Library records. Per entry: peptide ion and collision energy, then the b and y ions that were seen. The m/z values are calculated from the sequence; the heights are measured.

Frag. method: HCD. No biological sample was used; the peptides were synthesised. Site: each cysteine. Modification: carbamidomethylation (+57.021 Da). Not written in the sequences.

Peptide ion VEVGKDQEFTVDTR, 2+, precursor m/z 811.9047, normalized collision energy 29
175.12,8 y1+
229.12,53 b2+
276.17,100 y2+
328.19,5 b3+
385.21,2 b4+
391.19,10 y3+
490.26,6 y4+
591.31,14 y5+
619.80,15 y10++
628.33,11 b6+
648.31,36 y11++
697.85,52 y12++
738.38,23 y6+
756.39,2 b7+
762.37,13 y13++
867.42,19 y7+
885.43,2 b8+
995.48,29 y8+
1110.51,62 y9+
1238.60,9 y10+
1295.62,28 y11+
1347.64,14 b12+
1394.69,14 y12+

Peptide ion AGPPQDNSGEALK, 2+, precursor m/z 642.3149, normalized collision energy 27
129.07,1 b2+
147.11,2 y1+
226.12,3 b3+
260.20,1 y2+
323.17,1 b4+
331.23,1 y3+
451.23,1 b5+
460.28,1 y4+
481.23,1 y9++
517.30,1 y5+
529.76,3 y10++
566.26,1 b6+
578.29,100 y11++
604.33,1 y6+
606.80,6 y12++
680.30,1 b7+
718.37,2 y7+
767.33,1 b8+
833.40,3 y8+
953.40,1 b10+
961.46,2 y9+
1024.43,1 b11+
1058.51,15 y10+
1137.52,1 b12+
1155.56,1 y11+

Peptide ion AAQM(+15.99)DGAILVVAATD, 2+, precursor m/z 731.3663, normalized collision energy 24
134.04,15 y1+
143.08,9 b2+
235.09,100 y2+
271.14,19 b3+
306.13,24 y3+
377.17,19 y4+
418.18,13 b4+
476.24,40 y5+
533.20,14 b5+
575.30,19 y6+
661.26,20 b7+
774.35,44 b8+
887.43,50 b9+
986.50,76 b10+
1085.57,37 b11+
1156.60,18 b12+

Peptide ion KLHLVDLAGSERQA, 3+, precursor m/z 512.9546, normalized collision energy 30
218.11,1 y2+
242.19,1 b2+
246.67,1 b4++
295.65,3 y5++
296.20,3 b5++
324.16,4 y6++
353.72,24 b6++
359.68,3 y7++
374.21,7 y3+
379.25,5 b3+
410.26,29 b7++
416.22,1 y8++
445.78,19 b8++
474.29,2 b9++
492.33,7 b4+
503.26,10 y4+
590.29,18 y5+
591.40,6 b5+
647.31,100 y6+
706.42,24 b6+
718.35,38 y7+
819.51,17 b7+
831.43,4 y8+
890.55,4 b8+
946.46,5 y9+
1045.53,1 y10+

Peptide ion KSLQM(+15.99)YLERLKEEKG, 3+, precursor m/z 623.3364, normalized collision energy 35
204.13,100 y2+
216.13,22 b2+
329.22,11 b3+
333.18,31 y3+
457.28,8 b4+
462.22,20 y4+
551.32,8 y9++
583.31,11 b9++
604.31,12 b5+
632.85,13 y10++
703.40,17 y6+
703.89,7 b11++
706.37,11 y11++
768.42,12 b12++
770.40,17 y12++
826.94,23 y13++
832.94,32 b13++
859.50,8 y7+
870.45,48 y14++
988.54,13 y8+
1101.63,9 y9+
1264.69,11 y10+
1278.69,8 b10+

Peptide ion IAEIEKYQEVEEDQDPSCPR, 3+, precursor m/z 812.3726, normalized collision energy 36
175.12,4 y1+
185.13,16 b2+
272.17,12 y2+
308.65,6 y5++
314.17,14 b3+
427.26,2 b4+
432.20,4 y3+
519.23,6 y4+
552.78,1 b9++
556.30,2 b5+
616.29,100 y5+
684.39,1 b6+
731.31,8 y6+
847.46,2 b7+
859.37,9 y7+
940.41,1 y15++
974.40,6 y8+
975.51,2 b8+
1103.44,6 y9+
1104.56,3 b9+
1203.63,1 b10+
1232.48,6 y10+
1331.55,2 y11+
1460.60,2 y12+
1588.65,1 y13+
1751.72,1 y14+

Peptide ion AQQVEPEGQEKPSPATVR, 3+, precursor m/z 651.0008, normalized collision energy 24
200.10,51 b2+
328.16,29 b3+
427.23,8 b4+
556.27,8 b5+
698.36,75 y13++
727.41,10 y7+
762.89,54 y14++
812.42,77 y15++
876.45,100 y16++

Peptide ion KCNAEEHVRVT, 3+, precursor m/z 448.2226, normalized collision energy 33
110.07,88 imm(H)
120.07,78 y1+
219.13,4 y2+
289.13,7 b2+
302.13,7 b5++
306.18,64 y5++
370.71,22 y6++
375.24,58 y3+
403.18,5 b3+
470.75,21 y8++
474.21,11 b4+
474.30,100 y4+
527.77,26 y9++
562.77,10 b9++
603.26,12 b5+
607.78,69 y10++
611.36,65 y5+
732.30,11 b6+
740.40,34 y6+
869.45,19 y7+
940.48,16 y8+

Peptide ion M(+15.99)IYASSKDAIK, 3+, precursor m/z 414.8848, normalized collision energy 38
147.11,100 y1+
260.20,23 y2+
261.13,6 b2+
331.20,5 y6++
331.23,22 y3+
374.71,13 y7++
410.23,10 y8++
424.19,6 b3+
446.26,35 y4+
574.36,14 y5+
661.39,13 y6+
748.42,27 y7+
819.46,16 y8+

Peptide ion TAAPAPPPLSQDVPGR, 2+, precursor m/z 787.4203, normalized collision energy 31
173.09,9 b2+
175.12,7 y1+
244.13,7 b3+
329.19,7 y3+
341.18,6 b4+
412.22,4 b5+
428.26,8 y4+
484.76,5 y9++
533.29,22 y10++
581.81,100 y11++
617.33,3 y12++
665.86,5 y13++
701.38,6 y14++
871.46,2 y8+
968.52,7 y9+
1065.57,10 y10+
1162.62,27 y11+
1233.66,4 y12+
1330.71,5 y13+

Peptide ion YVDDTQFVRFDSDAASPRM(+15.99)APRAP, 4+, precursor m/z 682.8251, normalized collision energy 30
116.07,2 y1+
187.11,1 y2+
263.14,11 b2+
343.21,2 y3+
378.17,3 b3+
535.28,1 y10++
570.80,8 y11++
587.62,3 y16+++
620.64,1 y17+++
669.67,3 y18+++
671.83,4 y13++
712.35,3 y19+++
746.04,10 y20+++
784.38,9 y21+++
822.72,100 y22+++
855.74,17 y23+++

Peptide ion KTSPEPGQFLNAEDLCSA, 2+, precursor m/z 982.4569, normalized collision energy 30
177.09,14 y2+
230.15,7 b2+
317.18,17 b3+
337.12,96 y3+
414.23,1 b4+
450.20,6 y4+
486.74,5 b9++
543.28,100 b5+
543.28,100 b10++
565.23,3 y5+
600.31,11 b11++
635.82,27 b12++
694.27,2 y6+
697.35,6 b7+
700.35,10 b13++
757.86,30 b14++
765.31,2 y7+
814.40,16 b15++
825.41,31 b8+
879.35,5 y8+
894.42,8 b16++
972.48,50 b9+
992.44,3 y9+
1085.56,42 b10+
1139.50,2 y10+
1199.61,21 b11+
1270.64,10 b12+
1399.69,9 b13+
1421.64,6 y13+
1514.71,9 b14+
1627.80,5 b15+

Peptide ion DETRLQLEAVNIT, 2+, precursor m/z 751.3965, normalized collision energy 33
120.07,3 y1+
233.15,20 y2+
245.08,8 b2+
346.12,2 b3+
347.19,4 y3+
372.19,6 b6++
428.73,13 b7++
493.25,40 b8++
502.23,9 b4+
528.77,48 b9++
578.30,6 b10++
615.31,6 b5+
635.33,2 b11++
691.87,23 b12++
743.37,36 b6+
856.45,27 b7+
985.49,62 b8+
1056.53,100 b9+
1155.60,52 b10+
1269.64,70 b11+

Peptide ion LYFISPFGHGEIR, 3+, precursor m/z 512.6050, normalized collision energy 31
175.12,5 y1+
277.15,33 b2+
288.20,15 y2+
306.17,2 y5++
334.68,4 y6++
408.21,10 y7++
424.22,8 b3+
456.74,82 y8++
474.27,10 y4+
500.25,100 y9++
556.80,18 y10++
611.33,8 y5+
630.33,40 y11++
668.35,20 y6+
711.86,8 y12++
815.42,12 y7+
912.47,33 y8+
999.50,26 y9+
1112.58,3 y10+